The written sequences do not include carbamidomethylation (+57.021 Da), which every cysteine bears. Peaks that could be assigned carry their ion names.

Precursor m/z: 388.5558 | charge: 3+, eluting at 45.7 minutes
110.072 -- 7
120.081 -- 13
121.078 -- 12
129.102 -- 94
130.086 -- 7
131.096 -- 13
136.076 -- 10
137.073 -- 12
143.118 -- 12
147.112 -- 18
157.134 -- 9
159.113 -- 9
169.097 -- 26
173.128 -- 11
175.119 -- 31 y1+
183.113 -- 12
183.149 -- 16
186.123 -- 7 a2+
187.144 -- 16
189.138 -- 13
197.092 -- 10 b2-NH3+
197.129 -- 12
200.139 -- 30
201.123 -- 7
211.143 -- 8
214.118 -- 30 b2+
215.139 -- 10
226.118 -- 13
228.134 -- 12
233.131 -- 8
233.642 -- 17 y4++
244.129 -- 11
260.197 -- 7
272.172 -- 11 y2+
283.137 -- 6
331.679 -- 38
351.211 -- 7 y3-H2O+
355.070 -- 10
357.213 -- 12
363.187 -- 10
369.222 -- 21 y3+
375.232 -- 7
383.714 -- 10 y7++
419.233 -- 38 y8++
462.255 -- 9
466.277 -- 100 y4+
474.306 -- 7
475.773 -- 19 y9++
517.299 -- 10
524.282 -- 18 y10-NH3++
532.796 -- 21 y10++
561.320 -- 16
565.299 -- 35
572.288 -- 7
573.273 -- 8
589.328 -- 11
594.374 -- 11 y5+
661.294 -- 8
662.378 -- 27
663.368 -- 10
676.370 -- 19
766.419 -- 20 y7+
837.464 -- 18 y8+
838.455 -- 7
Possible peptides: {"VNLAGDKPPPR": "99%"}
Precursor error: -0.2 ppm
Matched intensity: 36%
Bond coverage: 9 of 10
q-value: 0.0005
Protein match: RRM domain-containing protein (LOC112285874, A0A2K1K7L6)
Taxon: Physcomitrium patens
Residues whose order the peaks leave open: G5-D6

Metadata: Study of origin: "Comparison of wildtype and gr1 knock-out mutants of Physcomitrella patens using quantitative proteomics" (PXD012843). Biological source: Physcomitrium patens. Sample conditions: material: protonema; treatment: low light; mixed genotypes: wild type background (plastid roGFP2 sensor line) and gr1 knockout. Digestion of the proteins employed trypsin. MS/MS on Q Exactive, fragmentation by HCD.